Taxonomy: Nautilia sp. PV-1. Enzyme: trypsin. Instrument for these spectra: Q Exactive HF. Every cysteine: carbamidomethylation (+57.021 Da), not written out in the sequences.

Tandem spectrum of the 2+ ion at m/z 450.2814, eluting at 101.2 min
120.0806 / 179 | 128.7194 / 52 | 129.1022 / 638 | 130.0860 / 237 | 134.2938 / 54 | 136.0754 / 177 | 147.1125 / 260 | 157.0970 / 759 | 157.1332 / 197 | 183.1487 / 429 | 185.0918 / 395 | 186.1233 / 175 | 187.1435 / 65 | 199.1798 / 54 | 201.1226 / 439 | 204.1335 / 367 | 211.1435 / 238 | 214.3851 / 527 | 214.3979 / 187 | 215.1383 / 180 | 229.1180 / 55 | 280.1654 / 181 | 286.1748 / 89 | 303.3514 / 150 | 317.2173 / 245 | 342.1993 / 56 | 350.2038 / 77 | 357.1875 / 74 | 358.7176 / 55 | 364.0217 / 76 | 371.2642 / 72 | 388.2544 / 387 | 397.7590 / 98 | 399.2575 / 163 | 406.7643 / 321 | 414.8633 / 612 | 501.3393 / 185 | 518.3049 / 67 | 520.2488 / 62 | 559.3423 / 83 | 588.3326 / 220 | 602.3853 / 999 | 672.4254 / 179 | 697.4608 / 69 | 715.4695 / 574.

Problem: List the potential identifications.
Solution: SPLTIALGK
Chance of being right: 99%
Runners-up: none in contention

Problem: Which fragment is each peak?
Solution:
129.1022: y1-18
130.0860: y1-17
147.1125: y1
157.0970: a2
183.1487: int PL-28
185.0918: b2
186.1233: y2-18
187.1435: int LT-28
204.1335: y2
211.1435: int PL
215.1383: int LT
280.1654: b3-18
286.1748: int TIA
317.2173: y3
388.2544: y4
397.7590: y8-18(2+)
399.2575: int LTIA
406.7643: y8(2+)
501.3393: y5
602.3853: y6
697.4608: y7-18
715.4695: y7

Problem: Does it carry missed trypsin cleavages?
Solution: No missed sites.

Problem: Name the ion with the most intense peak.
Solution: The m/z 602.3853 peak is y6, meaning the last 6 residues (TIALGK), charge 1+.